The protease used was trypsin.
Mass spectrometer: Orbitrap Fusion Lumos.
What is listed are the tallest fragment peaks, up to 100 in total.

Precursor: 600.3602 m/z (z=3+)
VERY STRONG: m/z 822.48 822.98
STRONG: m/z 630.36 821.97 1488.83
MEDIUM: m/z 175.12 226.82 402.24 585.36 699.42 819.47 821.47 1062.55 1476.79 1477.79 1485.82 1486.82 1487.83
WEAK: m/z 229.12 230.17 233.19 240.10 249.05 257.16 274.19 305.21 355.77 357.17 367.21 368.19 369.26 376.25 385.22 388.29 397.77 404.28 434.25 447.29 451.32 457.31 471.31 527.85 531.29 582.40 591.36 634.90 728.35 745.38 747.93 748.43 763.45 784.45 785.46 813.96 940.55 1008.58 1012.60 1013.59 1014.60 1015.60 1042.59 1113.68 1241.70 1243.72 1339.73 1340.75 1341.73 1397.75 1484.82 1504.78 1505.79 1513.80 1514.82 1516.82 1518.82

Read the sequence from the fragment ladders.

The precursor has m/z 600.3602 and charge 3+, which gives a neutral mass of 1798.059 Da.

Starting from water plus a proton (19.018), the y series reads from the C-terminus:
y1 175.12: +156.10 = R
y2 274.19: +99.07 = V
y3 402.24: +128.05 = Q
y4 531.29: +129.05 = E
y5 630.36: +99.07 = V
y6 745.38: +115.02 = D
y ion 1062.55: +317.17 = an open gap
The gap from the last y ion to the whole peptide (MH+) is 736.52, which corresponds to K(+304.21) with the terminal +304.21

What the steps support is [+304.2071]-K[+304.2071][317.17]DVEQVR; they leave the rest open.

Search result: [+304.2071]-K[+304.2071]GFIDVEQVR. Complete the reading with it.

The gap of 317.17 is GFI, calculated 317.174.
Peptide mass: 1798.060 Da (calculated).

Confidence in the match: 99%
Fragment matches: 175.12 [y1], 257.16 [y2-NH3], 274.19 [y2], 305.21 [cleaved tag], 357.17 [int(VEQ)], 369.26 [b1²⁺], 385.22 [y3-NH3], 397.77 [b2²⁺], 402.24 [y3], 471.31 [b3²⁺], 527.85 [b4²⁺], 531.29 [y4], 585.36 [b5²⁺], 630.36 [y5], 634.90 [b6²⁺], 699.42 [b7²⁺], 728.35 [y6-NH3], 745.38 [y6], 763.45 [b8²⁺], 1062.55 [y9]